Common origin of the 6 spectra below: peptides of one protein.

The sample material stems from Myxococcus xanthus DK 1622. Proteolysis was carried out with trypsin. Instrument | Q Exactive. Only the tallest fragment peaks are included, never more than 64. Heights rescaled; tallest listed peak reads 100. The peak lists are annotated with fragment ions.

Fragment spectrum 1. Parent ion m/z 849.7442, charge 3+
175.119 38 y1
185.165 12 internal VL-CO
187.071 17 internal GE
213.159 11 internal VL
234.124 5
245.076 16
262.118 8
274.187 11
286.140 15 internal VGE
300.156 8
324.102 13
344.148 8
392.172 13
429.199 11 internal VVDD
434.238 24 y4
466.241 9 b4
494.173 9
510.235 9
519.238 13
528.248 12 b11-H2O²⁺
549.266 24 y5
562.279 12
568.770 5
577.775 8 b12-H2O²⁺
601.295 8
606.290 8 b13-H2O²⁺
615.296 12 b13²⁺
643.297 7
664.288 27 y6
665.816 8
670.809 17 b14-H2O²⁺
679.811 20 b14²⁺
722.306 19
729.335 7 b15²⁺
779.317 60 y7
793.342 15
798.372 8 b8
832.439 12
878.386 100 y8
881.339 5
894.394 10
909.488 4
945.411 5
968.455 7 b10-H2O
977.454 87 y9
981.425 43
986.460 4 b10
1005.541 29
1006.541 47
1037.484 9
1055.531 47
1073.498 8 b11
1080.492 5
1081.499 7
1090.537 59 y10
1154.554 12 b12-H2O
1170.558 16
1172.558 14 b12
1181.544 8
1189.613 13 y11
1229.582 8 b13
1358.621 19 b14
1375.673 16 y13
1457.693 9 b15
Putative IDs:
- SLHQSSGTSTSVGEVLVVDDDSATR - high, 99%

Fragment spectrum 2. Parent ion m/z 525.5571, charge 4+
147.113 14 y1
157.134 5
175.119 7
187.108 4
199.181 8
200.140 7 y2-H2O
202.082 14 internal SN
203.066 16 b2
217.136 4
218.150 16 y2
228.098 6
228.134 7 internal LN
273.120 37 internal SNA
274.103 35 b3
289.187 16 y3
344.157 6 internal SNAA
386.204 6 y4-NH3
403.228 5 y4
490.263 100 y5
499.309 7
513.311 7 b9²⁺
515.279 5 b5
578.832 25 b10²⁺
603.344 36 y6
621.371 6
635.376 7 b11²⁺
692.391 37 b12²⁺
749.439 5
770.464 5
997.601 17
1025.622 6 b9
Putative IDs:
- SDALKLRQIMLNLLSNAAK - high, 99%

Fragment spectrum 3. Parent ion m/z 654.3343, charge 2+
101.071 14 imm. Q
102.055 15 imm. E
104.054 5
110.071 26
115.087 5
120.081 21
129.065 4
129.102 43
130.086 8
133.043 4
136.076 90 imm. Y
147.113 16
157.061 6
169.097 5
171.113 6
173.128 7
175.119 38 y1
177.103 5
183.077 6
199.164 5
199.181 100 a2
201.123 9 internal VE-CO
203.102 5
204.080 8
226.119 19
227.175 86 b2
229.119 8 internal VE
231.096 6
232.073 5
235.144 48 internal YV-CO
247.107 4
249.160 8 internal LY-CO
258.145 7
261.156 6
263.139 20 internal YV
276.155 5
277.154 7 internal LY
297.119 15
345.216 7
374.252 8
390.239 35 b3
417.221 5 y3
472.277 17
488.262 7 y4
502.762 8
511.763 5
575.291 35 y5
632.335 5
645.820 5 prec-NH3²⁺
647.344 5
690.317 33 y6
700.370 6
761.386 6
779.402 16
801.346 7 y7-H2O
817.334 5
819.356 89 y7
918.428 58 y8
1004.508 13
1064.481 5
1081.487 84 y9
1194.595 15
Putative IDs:
- ILYVEDSAQNR - high, 99%

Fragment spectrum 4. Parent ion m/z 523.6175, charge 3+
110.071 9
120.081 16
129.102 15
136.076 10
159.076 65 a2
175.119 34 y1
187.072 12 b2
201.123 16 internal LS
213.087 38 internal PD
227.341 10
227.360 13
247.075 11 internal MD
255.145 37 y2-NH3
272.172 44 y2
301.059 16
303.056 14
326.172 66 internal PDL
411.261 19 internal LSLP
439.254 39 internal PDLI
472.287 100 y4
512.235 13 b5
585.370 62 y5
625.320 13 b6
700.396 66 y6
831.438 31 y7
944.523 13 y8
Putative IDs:
- DAPDLILMDLSLPR - high, 99%

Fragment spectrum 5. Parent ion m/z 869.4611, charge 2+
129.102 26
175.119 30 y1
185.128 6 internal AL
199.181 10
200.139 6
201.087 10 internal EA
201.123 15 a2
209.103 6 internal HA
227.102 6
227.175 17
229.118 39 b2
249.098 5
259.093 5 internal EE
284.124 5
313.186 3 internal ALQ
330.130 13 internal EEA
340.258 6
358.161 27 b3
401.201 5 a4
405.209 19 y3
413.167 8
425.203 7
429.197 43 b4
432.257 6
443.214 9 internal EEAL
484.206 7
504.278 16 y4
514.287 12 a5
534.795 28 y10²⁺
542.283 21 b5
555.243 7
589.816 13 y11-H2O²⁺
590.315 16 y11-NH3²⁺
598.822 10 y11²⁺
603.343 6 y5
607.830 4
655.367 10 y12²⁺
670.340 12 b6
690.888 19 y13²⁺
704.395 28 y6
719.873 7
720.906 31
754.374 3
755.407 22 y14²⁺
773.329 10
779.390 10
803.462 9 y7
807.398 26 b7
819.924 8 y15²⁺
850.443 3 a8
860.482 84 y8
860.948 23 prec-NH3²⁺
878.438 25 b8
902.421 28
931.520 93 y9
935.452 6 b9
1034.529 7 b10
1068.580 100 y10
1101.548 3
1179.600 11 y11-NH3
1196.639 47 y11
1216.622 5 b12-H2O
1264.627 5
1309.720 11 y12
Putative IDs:
- VEEALQHAGVTVVTER - high, 99%

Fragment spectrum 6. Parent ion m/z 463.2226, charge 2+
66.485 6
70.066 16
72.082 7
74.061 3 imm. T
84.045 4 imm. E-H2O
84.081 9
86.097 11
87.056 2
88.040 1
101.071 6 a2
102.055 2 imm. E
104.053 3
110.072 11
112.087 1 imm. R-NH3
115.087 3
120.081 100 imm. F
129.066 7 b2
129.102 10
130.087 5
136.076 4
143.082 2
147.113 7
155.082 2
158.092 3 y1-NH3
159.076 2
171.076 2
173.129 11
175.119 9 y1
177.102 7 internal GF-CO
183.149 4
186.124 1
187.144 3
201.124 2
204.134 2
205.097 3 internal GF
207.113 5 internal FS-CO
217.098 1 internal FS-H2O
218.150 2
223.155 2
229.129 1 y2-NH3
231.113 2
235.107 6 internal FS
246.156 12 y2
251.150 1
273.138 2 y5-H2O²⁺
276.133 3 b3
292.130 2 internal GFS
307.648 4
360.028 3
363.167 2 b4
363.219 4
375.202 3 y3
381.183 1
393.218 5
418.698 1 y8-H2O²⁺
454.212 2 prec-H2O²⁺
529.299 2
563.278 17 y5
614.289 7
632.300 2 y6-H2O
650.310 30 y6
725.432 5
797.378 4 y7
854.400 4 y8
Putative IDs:
- AGFSTSEAR - high, 99%

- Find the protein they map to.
  histidine kinase (MXAN_0733, Q1DEC4).

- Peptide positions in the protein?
  VEEALQHAGVTVVTER (29-44), SDALKLRQIMLNLLSNAAK (464-482), SLHQSSGTSTSVGEVLVVDDDSATR (720-744), AGFSTSEAR (754-762), ILYVEDSAQNR (862-872), DAPDLILMDLSLPR (901-914).

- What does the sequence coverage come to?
  In residues: 94 of 981, or 10%.